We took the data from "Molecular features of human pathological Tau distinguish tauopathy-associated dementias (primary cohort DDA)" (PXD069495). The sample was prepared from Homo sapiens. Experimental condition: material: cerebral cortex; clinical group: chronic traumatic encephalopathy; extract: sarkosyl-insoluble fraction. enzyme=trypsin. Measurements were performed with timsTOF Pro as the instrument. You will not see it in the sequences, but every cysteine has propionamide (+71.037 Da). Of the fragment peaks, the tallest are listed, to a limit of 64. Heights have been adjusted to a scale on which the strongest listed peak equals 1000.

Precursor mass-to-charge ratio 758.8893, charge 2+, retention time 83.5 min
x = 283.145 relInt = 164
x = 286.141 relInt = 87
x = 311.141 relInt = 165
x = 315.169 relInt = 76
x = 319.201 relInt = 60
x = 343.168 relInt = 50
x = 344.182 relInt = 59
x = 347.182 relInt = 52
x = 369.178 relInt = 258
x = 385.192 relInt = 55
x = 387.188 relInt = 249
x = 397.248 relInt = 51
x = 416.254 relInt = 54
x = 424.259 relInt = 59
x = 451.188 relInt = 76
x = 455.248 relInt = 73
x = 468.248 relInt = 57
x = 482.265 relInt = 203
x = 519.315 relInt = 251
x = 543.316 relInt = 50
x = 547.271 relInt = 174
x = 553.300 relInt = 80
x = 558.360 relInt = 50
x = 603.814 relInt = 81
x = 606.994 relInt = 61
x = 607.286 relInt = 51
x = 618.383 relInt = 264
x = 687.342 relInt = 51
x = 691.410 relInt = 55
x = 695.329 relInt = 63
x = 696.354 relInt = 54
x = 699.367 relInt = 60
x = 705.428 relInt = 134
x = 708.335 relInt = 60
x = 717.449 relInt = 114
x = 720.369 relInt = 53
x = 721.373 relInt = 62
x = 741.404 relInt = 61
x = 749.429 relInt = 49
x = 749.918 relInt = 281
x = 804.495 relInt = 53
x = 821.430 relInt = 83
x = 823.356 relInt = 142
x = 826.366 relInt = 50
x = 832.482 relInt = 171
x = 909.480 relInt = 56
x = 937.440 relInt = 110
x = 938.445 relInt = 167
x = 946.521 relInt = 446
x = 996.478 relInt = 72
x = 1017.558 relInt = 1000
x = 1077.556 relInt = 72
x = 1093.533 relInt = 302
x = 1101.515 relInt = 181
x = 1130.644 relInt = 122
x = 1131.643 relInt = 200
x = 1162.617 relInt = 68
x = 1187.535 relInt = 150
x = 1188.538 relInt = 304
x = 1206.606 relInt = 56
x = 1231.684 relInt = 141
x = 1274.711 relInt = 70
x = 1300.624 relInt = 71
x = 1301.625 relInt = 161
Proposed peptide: YFLPFELACQSK, probability 0.90
Mods: only the fixed ones; Elemental formula: C72H105N15O19S; Calculated monoisotopic mass: 1515.7432 Da; Precursor mass error: +13.7 ppm; Explained intensity: 14%; Backbone bonds with an ion: 5 of 11; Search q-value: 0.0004; Observed mass: 1515.764 Da; Residues the ladder does not order: Y1-F2, F5-E6, A8-K12
Identified fragments: 283.145: a2, 311.141: b2, 547.271: y9 2+, 603.814: y10 2+, 607.286: y5, 720.369: y6, 996.478: y8, 1093.533: y9, 1206.606: y10
Likely co-fragmented peptide: GVETIANDVVSLATK [z=2] - 286.141: b3, 387.188: b4, 519.315: y5, 618.383: y6, 717.449: y7, 832.482: y8, 946.521: y9, 1017.558: y10, 1130.644: y11, 1231.684: y12